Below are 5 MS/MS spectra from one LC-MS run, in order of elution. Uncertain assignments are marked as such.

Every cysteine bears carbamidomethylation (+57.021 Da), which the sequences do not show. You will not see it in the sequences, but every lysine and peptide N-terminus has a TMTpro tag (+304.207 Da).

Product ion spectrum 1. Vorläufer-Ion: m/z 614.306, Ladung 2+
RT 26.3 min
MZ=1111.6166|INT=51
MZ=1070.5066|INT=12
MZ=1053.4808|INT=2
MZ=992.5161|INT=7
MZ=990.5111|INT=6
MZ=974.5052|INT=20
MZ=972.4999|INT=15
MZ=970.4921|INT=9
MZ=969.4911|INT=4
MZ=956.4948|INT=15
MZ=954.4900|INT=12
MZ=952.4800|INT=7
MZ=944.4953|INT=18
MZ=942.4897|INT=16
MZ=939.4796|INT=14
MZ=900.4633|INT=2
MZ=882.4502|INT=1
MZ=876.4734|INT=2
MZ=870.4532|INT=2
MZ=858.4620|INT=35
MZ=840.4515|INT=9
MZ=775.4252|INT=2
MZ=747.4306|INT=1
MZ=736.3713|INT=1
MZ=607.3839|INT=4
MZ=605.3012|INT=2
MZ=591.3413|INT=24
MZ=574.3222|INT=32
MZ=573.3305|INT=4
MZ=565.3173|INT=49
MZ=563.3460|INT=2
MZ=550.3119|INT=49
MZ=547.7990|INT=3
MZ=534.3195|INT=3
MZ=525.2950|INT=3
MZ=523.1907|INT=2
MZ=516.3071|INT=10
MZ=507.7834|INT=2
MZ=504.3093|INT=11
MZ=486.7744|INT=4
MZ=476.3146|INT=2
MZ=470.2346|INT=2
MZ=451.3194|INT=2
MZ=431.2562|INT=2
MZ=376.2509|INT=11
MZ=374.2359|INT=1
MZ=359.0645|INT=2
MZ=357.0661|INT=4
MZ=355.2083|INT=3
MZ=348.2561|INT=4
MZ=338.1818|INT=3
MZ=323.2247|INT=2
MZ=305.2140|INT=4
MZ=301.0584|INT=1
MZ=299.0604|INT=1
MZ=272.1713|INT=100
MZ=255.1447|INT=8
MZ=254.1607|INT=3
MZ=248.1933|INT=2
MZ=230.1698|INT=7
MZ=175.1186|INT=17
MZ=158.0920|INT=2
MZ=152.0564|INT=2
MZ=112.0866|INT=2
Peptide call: AQSPST(ph)PR, confident
Interpreted peaks:
MZ=1111.6166|INT=51 [unassigned]
MZ=1070.5066|INT=12 [unassigned]
MZ=1053.4808|INT=2 [unassigned]
MZ=992.5161|INT=7 [unassigned]
MZ=990.5111|INT=6 [unassigned]
MZ=974.5052|INT=20 [unassigned]
MZ=972.4999|INT=15 [unassigned]
MZ=970.4921|INT=9 [unassigned]
MZ=969.4911|INT=4 [unassigned]
MZ=956.4948|INT=15 [unassigned]
MZ=954.4900|INT=12 [unassigned]
MZ=952.4800|INT=7 [unassigned]
MZ=944.4953|INT=18 [unassigned]
MZ=942.4897|INT=16 [unassigned]
MZ=939.4796|INT=14 [unassigned]
MZ=900.4633|INT=2 [unassigned]
MZ=882.4502|INT=1 [unassigned]
MZ=876.4734|INT=2 [unassigned]
MZ=870.4532|INT=2 [unassigned]
MZ=858.4620|INT=35 [b6-H3PO4]
MZ=840.4515|INT=9 [unassigned]
MZ=775.4252|INT=2 [b5]
MZ=747.4306|INT=1 [a5]
MZ=736.3713|INT=1 [unassigned]
MZ=607.3839|INT=4 [unassigned]
MZ=605.3012|INT=2 [precursor-H2O++]
MZ=591.3413|INT=24 [b3]
MZ=574.3222|INT=32 [unassigned]
MZ=573.3305|INT=4 [b3-H2O]
MZ=565.3173|INT=49 [precursor-H3PO4++]
MZ=563.3460|INT=2 [a3]
MZ=550.3119|INT=49 [unassigned]
MZ=547.7990|INT=3 [unassigned]
MZ=534.3195|INT=3 [unassigned]
MZ=525.2950|INT=3 [unassigned]
MZ=523.1907|INT=2 [y4-NH3]
MZ=516.3071|INT=10 [unassigned]
MZ=507.7834|INT=2 [unassigned]
MZ=504.3093|INT=11 [b2]
MZ=486.7744|INT=4 [unassigned]
MZ=476.3146|INT=2 [a2]
MZ=470.2346|INT=2 [unassigned]
MZ=451.3194|INT=2 [unassigned]
MZ=431.2562|INT=2 [unassigned]
MZ=376.2509|INT=11 [b1]
MZ=374.2359|INT=1 [unassigned]
MZ=359.0645|INT=2 [unassigned]
MZ=357.0661|INT=4 [unassigned]
MZ=355.2083|INT=3 [y3-H3PO4]
MZ=348.2561|INT=4 [a1]
MZ=338.1818|INT=3 [unassigned]
MZ=323.2247|INT=2 [unassigned]
MZ=305.2140|INT=4 [whole tag]
MZ=301.0584|INT=1 [unassigned]
MZ=299.0604|INT=1 [unassigned]
MZ=272.1713|INT=100 [y2]
MZ=255.1447|INT=8 [y2-NH3]
MZ=254.1607|INT=3 [y2-H2O]
MZ=248.1933|INT=2 [unassigned]
MZ=230.1698|INT=7 [unassigned]
MZ=175.1186|INT=17 [y1]
MZ=158.0920|INT=2 [y1-NH3]
MZ=152.0564|INT=2 [unassigned]
MZ=112.0866|INT=2 [immonium R-NH3]

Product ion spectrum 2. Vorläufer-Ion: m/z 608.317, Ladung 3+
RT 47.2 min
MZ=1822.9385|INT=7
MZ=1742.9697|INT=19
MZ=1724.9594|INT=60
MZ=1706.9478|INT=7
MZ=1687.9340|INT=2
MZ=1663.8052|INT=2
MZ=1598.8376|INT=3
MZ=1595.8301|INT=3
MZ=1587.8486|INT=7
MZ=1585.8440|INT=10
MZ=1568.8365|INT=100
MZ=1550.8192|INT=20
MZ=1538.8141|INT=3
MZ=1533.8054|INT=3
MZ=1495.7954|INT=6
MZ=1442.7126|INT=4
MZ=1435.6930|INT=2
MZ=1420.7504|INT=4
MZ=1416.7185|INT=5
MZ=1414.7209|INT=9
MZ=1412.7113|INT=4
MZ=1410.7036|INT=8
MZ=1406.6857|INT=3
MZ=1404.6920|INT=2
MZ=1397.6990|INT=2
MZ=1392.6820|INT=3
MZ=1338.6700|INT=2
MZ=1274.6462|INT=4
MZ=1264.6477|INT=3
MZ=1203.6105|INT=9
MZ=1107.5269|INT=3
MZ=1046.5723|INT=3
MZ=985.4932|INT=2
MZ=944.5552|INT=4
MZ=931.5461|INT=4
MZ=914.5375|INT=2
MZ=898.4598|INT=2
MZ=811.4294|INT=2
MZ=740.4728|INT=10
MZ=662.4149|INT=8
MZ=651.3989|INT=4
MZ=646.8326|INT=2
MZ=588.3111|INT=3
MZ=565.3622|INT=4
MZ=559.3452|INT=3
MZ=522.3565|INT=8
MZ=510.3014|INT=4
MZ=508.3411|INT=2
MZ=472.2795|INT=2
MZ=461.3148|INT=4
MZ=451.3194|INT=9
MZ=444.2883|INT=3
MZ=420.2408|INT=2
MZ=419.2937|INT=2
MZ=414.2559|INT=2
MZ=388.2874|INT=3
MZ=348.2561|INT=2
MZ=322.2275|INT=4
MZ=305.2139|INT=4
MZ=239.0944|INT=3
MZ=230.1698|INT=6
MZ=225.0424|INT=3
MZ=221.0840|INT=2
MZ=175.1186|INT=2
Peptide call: RPLS(ph)SSCEAK, probable; or RPLSS(ph)SCEAK, unlikely
Interpreted peaks for the leading candidate:
MZ=1822.9385|INT=7 [precursor]
MZ=1742.9697|INT=19 [unassigned]
MZ=1724.9594|INT=60 [unassigned]
MZ=1706.9478|INT=7 [unassigned]
MZ=1687.9340|INT=2 [unassigned]
MZ=1663.8052|INT=2 [unassigned]
MZ=1598.8376|INT=3 [unassigned]
MZ=1595.8301|INT=3 [unassigned]
MZ=1587.8486|INT=7 [unassigned]
MZ=1585.8440|INT=10 [unassigned]
MZ=1568.8365|INT=100 [unassigned]
MZ=1550.8192|INT=20 [unassigned]
MZ=1538.8141|INT=3 [unassigned]
MZ=1533.8054|INT=3 [unassigned]
MZ=1495.7954|INT=6 [unassigned]
MZ=1442.7126|INT=4 [unassigned]
MZ=1435.6930|INT=2 [unassigned]
MZ=1420.7504|INT=4 [unassigned]
MZ=1416.7185|INT=5 [unassigned]
MZ=1414.7209|INT=9 [unassigned]
MZ=1412.7113|INT=4 [unassigned]
MZ=1410.7036|INT=8 [unassigned]
MZ=1406.6857|INT=3 [unassigned]
MZ=1404.6920|INT=2 [unassigned]
MZ=1397.6990|INT=2 [unassigned]
MZ=1392.6820|INT=3 [unassigned]
MZ=1338.6700|INT=2 [unassigned]
MZ=1274.6462|INT=4 [b9-H3PO4]
MZ=1264.6477|INT=3 [y9-H3PO4]
MZ=1203.6105|INT=9 [b8-H3PO4]
MZ=1107.5269|INT=3 [unassigned]
MZ=1046.5723|INT=3 [unassigned]
MZ=985.4932|INT=2 [y6]
MZ=944.5552|INT=4 [unassigned]
MZ=931.5461|INT=4 [unassigned]
MZ=914.5375|INT=2 [b6-H3PO4]
MZ=898.4598|INT=2 [y5]
MZ=811.4294|INT=2 [y4]
MZ=740.4728|INT=10 [b4-H3PO4]
MZ=662.4149|INT=8 [unassigned]
MZ=651.3989|INT=4 [y3]
MZ=646.8326|INT=2 [unassigned]
MZ=588.3111|INT=3 [unassigned]
MZ=565.3622|INT=4 [unassigned]
MZ=559.3452|INT=3 [unassigned]
MZ=522.3565|INT=8 [y2]
MZ=510.3014|INT=4 [unassigned]
MZ=508.3411|INT=2 [unassigned]
MZ=472.2795|INT=2 [unassigned]
MZ=461.3148|INT=4 [b1]
MZ=451.3194|INT=9 [y1]
MZ=444.2883|INT=3 [unassigned]
MZ=420.2408|INT=2 [unassigned]
MZ=419.2937|INT=2 [unassigned]
MZ=414.2559|INT=2 [b5-H3PO4++]
MZ=388.2874|INT=3 [unassigned]
MZ=348.2561|INT=2 [unassigned]
MZ=322.2275|INT=4 [unassigned]
MZ=305.2139|INT=4 [whole tag]
MZ=239.0944|INT=3 [unassigned]
MZ=230.1698|INT=6 [unassigned]
MZ=225.0424|INT=3 [unassigned]
MZ=221.0840|INT=2 [unassigned]
MZ=175.1186|INT=2 [unassigned]

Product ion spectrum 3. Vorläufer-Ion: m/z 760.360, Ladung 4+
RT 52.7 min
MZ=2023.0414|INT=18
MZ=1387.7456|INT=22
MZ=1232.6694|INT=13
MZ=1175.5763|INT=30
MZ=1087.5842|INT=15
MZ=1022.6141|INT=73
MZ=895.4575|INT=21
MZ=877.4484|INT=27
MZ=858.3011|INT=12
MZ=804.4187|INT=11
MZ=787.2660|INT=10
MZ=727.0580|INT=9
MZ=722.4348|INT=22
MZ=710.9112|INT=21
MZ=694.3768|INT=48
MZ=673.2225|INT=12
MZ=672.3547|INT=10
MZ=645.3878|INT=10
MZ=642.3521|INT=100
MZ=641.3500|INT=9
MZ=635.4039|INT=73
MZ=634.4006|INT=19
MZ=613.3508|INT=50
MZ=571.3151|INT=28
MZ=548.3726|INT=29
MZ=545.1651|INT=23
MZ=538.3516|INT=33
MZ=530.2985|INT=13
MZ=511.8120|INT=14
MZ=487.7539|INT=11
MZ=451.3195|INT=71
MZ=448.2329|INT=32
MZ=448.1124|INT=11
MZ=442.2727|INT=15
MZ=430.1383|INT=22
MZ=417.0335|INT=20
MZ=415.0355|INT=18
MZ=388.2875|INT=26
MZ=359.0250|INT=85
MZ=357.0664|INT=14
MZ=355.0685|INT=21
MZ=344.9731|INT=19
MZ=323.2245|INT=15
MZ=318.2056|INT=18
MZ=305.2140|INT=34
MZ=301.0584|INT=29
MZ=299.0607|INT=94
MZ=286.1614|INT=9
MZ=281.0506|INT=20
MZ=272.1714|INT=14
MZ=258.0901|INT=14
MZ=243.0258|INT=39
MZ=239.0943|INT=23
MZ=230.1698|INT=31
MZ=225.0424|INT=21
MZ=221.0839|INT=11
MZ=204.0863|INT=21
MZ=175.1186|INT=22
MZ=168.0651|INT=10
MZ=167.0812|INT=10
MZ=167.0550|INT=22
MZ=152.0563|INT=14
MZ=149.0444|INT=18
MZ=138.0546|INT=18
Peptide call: HEAPSS(ph)PLAGQPCGDDQNASPSK, likely; or HEAPS(ph)SPLAGQPCGDDQNASPSK, unlikely
Interpreted peaks for the leading candidate:
MZ=2023.0414|INT=18 [unassigned]
MZ=1387.7456|INT=22 [unassigned]
MZ=1232.6694|INT=13 [unassigned]
MZ=1175.5763|INT=30 [unassigned]
MZ=1087.5842|INT=15 [unassigned]
MZ=1022.6141|INT=73 [unassigned]
MZ=895.4575|INT=21 [b6-H3PO4]
MZ=877.4484|INT=27 [unassigned]
MZ=858.3011|INT=12 [unassigned]
MZ=804.4187|INT=11 [unassigned]
MZ=787.2660|INT=10 [unassigned]
MZ=727.0580|INT=9 [unassigned]
MZ=722.4348|INT=22 [y4]
MZ=710.9112|INT=21 [unassigned]
MZ=694.3768|INT=48 [unassigned]
MZ=673.2225|INT=12 [int PCGDDQ]
MZ=672.3547|INT=10 [unassigned]
MZ=645.3878|INT=10 [unassigned]
MZ=642.3521|INT=100 [b3]
MZ=641.3500|INT=9 [unassigned]
MZ=635.4039|INT=73 [y3]
MZ=634.4006|INT=19 [unassigned]
MZ=613.3508|INT=50 [unassigned]
MZ=571.3151|INT=28 [b2]
MZ=548.3726|INT=29 [unassigned]
MZ=545.1651|INT=23 [int PCGDD]
MZ=538.3516|INT=33 [y2]
MZ=530.2985|INT=13 [unassigned]
MZ=511.8120|INT=14 [unassigned]
MZ=487.7539|INT=11 [unassigned]
MZ=451.3195|INT=71 [y1]
MZ=448.2329|INT=32 [b6-H3PO4++]
MZ=448.1124|INT=11 [int CGDD]
MZ=442.2727|INT=15 [b1]
MZ=430.1383|INT=22 [int PCGD]
MZ=417.0335|INT=20 [unassigned]
MZ=415.0355|INT=18 [unassigned]
MZ=388.2875|INT=26 [unassigned]
MZ=359.0250|INT=85 [unassigned]
MZ=357.0664|INT=14 [unassigned]
MZ=355.0685|INT=21 [unassigned]
MZ=344.9731|INT=19 [unassigned]
MZ=323.2245|INT=15 [unassigned]
MZ=318.2056|INT=18 [y3++]
MZ=305.2140|INT=34 [whole tag]
MZ=301.0584|INT=29 [unassigned]
MZ=299.0607|INT=94 [unassigned]
MZ=286.1614|INT=9 [b2++]
MZ=281.0506|INT=20 [unassigned]
MZ=272.1714|INT=14 [unassigned]
MZ=258.0901|INT=14 [unassigned]
MZ=243.0258|INT=39 [unassigned]
MZ=239.0943|INT=23 [unassigned]
MZ=230.1698|INT=31 [unassigned]
MZ=225.0424|INT=21 [unassigned]
MZ=221.0839|INT=11 [unassigned]
MZ=204.0863|INT=21 [unassigned]
MZ=175.1186|INT=22 [unassigned]
MZ=168.0651|INT=10 [unassigned]
MZ=167.0812|INT=10 [unassigned]
MZ=167.0550|INT=22 [unassigned]
MZ=152.0563|INT=14 [unassigned]
MZ=149.0444|INT=18 [unassigned]
MZ=138.0546|INT=18 [unassigned]

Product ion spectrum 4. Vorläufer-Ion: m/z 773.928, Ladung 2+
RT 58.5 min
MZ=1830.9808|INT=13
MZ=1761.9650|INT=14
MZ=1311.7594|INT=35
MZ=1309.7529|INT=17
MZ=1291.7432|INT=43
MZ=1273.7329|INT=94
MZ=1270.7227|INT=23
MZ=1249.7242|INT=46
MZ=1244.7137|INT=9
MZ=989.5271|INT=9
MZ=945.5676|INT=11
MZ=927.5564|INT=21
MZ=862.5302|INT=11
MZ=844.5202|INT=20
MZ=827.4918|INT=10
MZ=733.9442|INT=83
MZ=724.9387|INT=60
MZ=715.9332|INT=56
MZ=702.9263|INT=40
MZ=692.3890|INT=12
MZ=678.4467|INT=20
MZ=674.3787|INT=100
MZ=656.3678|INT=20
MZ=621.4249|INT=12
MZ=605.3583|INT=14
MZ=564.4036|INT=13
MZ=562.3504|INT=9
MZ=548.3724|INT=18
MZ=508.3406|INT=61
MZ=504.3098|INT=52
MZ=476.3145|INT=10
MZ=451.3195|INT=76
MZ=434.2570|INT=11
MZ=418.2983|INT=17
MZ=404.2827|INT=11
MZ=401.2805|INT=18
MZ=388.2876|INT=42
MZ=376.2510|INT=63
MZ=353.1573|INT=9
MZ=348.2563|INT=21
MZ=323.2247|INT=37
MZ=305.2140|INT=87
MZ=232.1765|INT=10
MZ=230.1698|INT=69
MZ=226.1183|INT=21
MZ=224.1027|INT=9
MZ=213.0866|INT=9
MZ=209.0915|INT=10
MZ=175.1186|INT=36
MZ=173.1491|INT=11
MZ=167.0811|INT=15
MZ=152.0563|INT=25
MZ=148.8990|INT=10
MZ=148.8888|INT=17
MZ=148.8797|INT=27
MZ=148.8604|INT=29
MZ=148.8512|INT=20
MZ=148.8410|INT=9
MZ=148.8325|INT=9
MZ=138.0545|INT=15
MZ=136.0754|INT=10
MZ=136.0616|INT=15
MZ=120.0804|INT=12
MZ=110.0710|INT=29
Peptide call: AQTS(ph)PGLGK, confident
Interpreted peaks:
MZ=1830.9808|INT=13 [unassigned]
MZ=1761.9650|INT=14 [unassigned]
MZ=1311.7594|INT=35 [unassigned]
MZ=1309.7529|INT=17 [unassigned]
MZ=1291.7432|INT=43 [unassigned]
MZ=1273.7329|INT=94 [unassigned]
MZ=1270.7227|INT=23 [unassigned]
MZ=1249.7242|INT=46 [unassigned]
MZ=1244.7137|INT=9 [unassigned]
MZ=989.5271|INT=9 [unassigned]
MZ=945.5676|INT=11 [y7-H3PO4]
MZ=927.5564|INT=21 [unassigned]
MZ=862.5302|INT=11 [unassigned]
MZ=844.5202|INT=20 [y6-H3PO4]
MZ=827.4918|INT=10 [unassigned]
MZ=733.9442|INT=83 [unassigned]
MZ=724.9387|INT=60 [precursor-H3PO4++]
MZ=715.9332|INT=56 [unassigned]
MZ=702.9263|INT=40 [unassigned]
MZ=692.3890|INT=12 [unassigned]
MZ=678.4467|INT=20 [y4]
MZ=674.3787|INT=100 [b4-H3PO4]
MZ=656.3678|INT=20 [unassigned]
MZ=621.4249|INT=12 [y3]
MZ=605.3583|INT=14 [b3]
MZ=564.4036|INT=13 [unassigned]
MZ=562.3504|INT=9 [unassigned]
MZ=548.3724|INT=18 [unassigned]
MZ=508.3406|INT=61 [y2]
MZ=504.3098|INT=52 [b2]
MZ=476.3145|INT=10 [a2]
MZ=451.3195|INT=76 [y1]
MZ=434.2570|INT=11 [unassigned]
MZ=418.2983|INT=17 [unassigned]
MZ=404.2827|INT=11 [unassigned]
MZ=401.2805|INT=18 [unassigned]
MZ=388.2876|INT=42 [unassigned]
MZ=376.2510|INT=63 [b1]
MZ=353.1573|INT=9 [unassigned]
MZ=348.2563|INT=21 [a1]
MZ=323.2247|INT=37 [unassigned]
MZ=305.2140|INT=87 [whole tag]
MZ=232.1765|INT=10 [unassigned]
MZ=230.1698|INT=69 [unassigned]
MZ=226.1183|INT=21 [unassigned]
MZ=224.1027|INT=9 [unassigned]
MZ=213.0866|INT=9 [unassigned]
MZ=209.0915|INT=10 [unassigned]
MZ=175.1186|INT=36 [unassigned]
MZ=173.1491|INT=11 [unassigned]
MZ=167.0811|INT=15 [unassigned]
MZ=152.0563|INT=25 [unassigned]
MZ=148.8990|INT=10 [unassigned]
MZ=148.8888|INT=17 [unassigned]
MZ=148.8797|INT=27 [unassigned]
MZ=148.8604|INT=29 [unassigned]
MZ=148.8512|INT=20 [unassigned]
MZ=148.8410|INT=9 [unassigned]
MZ=148.8325|INT=9 [unassigned]
MZ=138.0545|INT=15 [unassigned]
MZ=136.0754|INT=10 [unassigned]
MZ=136.0616|INT=15 [unassigned]
MZ=120.0804|INT=12 [unassigned]
MZ=110.0710|INT=29 [unassigned]

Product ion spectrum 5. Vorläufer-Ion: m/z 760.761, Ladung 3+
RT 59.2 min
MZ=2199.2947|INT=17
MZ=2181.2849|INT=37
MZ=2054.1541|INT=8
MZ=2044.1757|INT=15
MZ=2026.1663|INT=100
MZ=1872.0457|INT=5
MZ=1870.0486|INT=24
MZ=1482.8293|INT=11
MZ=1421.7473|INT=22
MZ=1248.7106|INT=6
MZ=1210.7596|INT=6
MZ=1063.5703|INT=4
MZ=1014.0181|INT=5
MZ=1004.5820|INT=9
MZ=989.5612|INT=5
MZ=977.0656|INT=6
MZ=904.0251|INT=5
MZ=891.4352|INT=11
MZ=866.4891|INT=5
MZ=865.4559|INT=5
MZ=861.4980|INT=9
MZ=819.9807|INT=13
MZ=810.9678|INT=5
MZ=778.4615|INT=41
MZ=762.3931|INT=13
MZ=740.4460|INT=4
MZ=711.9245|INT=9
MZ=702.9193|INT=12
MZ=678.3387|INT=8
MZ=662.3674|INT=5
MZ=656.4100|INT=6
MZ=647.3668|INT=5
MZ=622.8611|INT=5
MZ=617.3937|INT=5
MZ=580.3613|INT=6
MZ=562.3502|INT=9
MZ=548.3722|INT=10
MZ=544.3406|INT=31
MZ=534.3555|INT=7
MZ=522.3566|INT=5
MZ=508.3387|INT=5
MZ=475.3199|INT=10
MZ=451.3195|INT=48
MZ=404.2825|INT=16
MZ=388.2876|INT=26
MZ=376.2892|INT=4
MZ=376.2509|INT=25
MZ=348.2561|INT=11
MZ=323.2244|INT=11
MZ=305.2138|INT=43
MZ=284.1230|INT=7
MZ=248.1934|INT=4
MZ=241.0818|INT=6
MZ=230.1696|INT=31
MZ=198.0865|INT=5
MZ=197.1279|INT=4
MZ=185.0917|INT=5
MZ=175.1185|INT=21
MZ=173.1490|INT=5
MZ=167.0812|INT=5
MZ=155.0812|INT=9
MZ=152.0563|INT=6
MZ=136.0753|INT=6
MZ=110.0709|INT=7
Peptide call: AVS(ph)PTETKPTEK, confident
Interpreted peaks:
MZ=2199.2947|INT=17 [unassigned]
MZ=2181.2849|INT=37 [unassigned]
MZ=2054.1541|INT=8 [unassigned]
MZ=2044.1757|INT=15 [unassigned]
MZ=2026.1663|INT=100 [unassigned]
MZ=1872.0457|INT=5 [unassigned]
MZ=1870.0486|INT=24 [unassigned]
MZ=1482.8293|INT=11 [unassigned]
MZ=1421.7473|INT=22 [unassigned]
MZ=1248.7106|INT=6 [unassigned]
MZ=1210.7596|INT=6 [y5]
MZ=1063.5703|INT=4 [unassigned]
MZ=1014.0181|INT=5 [unassigned]
MZ=1004.5820|INT=9 [unassigned]
MZ=989.5612|INT=5 [unassigned]
MZ=977.0656|INT=6 [unassigned]
MZ=904.0251|INT=5 [y11-H3PO4++]
MZ=891.4352|INT=11 [unassigned]
MZ=866.4891|INT=5 [b11-H3PO4++]
MZ=865.4559|INT=5 [unassigned]
MZ=861.4980|INT=9 [int PTETK]
MZ=819.9807|INT=13 [y9++]
MZ=810.9678|INT=5 [y9-H2O++]
MZ=778.4615|INT=41 [y4]
MZ=762.3931|INT=13 [unassigned]
MZ=740.4460|INT=4 [unassigned]
MZ=711.9245|INT=9 [y7-H2O++]
MZ=702.9193|INT=12 [b8-H3PO4++]
MZ=678.3387|INT=8 [unassigned]
MZ=662.3674|INT=5 [unassigned]
MZ=656.4100|INT=6 [y6++]
MZ=647.3668|INT=5 [unassigned]
MZ=622.8611|INT=5 [unassigned]
MZ=617.3937|INT=5 [unassigned]
MZ=580.3613|INT=6 [y2]
MZ=562.3502|INT=9 [y2-H2O]
MZ=548.3722|INT=10 [unassigned]
MZ=544.3406|INT=31 [b3-H3PO4]
MZ=534.3555|INT=7 [unassigned]
MZ=522.3566|INT=5 [unassigned]
MZ=508.3387|INT=5 [unassigned]
MZ=475.3199|INT=10 [b2]
MZ=451.3195|INT=48 [y1]
MZ=404.2825|INT=16 [unassigned]
MZ=388.2876|INT=26 [unassigned]
MZ=376.2892|INT=4 [unassigned]
MZ=376.2509|INT=25 [b1]
MZ=348.2561|INT=11 [a1]
MZ=323.2244|INT=11 [unassigned]
MZ=305.2138|INT=43 [whole tag]
MZ=284.1230|INT=7 [unassigned]
MZ=248.1934|INT=4 [unassigned]
MZ=241.0818|INT=6 [unassigned]
MZ=230.1696|INT=31 [unassigned]
MZ=198.0865|INT=5 [unassigned]
MZ=197.1279|INT=4 [unassigned]
MZ=185.0917|INT=5 [unassigned]
MZ=175.1185|INT=21 [unassigned]
MZ=173.1490|INT=5 [unassigned]
MZ=167.0812|INT=5 [unassigned]
MZ=155.0812|INT=9 [unassigned]
MZ=152.0563|INT=6 [unassigned]
MZ=136.0753|INT=6 [unassigned]
MZ=110.0709|INT=7 [unassigned]

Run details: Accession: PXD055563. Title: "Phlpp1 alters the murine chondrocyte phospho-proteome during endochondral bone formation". The sample was prepared from Mus musculus. Sample conditions: material: chondrocytes; extract: phosphopeptide enriched (Fe-NTA); fraction: 11. Protein digestion was performed with trypsin. The peptides were measured on Orbitrap Fusion Lumos.